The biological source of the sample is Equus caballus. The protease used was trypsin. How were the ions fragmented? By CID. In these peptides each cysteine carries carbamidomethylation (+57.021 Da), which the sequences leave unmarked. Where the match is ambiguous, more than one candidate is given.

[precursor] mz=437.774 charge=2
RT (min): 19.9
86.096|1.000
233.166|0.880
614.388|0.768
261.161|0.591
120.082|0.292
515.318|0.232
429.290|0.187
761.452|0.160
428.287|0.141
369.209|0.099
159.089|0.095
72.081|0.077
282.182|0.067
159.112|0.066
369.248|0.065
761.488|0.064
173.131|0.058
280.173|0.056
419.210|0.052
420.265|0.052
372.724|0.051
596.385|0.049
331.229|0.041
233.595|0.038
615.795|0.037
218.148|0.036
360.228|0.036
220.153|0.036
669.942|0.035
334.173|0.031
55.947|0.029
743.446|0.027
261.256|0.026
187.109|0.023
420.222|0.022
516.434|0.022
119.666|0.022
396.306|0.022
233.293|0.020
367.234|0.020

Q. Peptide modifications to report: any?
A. No modification to report.

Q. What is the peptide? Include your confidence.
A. LFVSPLAK - 99%

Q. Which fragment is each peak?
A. [(72.081, "immonium V"), (86.096, "immonium L/I"), (120.082, "immonium F"), (159.112, "int VS-28"), (187.109, "int VS"), (218.148, "y2"), (233.166, "a2"), (261.161, "b2"), (282.182, "int PLA"), (331.229, "y3"), (360.228, "b3"), (372.724, "y7-17^2"), (428.287, "y4"), (515.318, "y5"), (596.385, "y6-18"), (614.388, "y6"), (743.446, "y7-18"), (761.452, "y7")]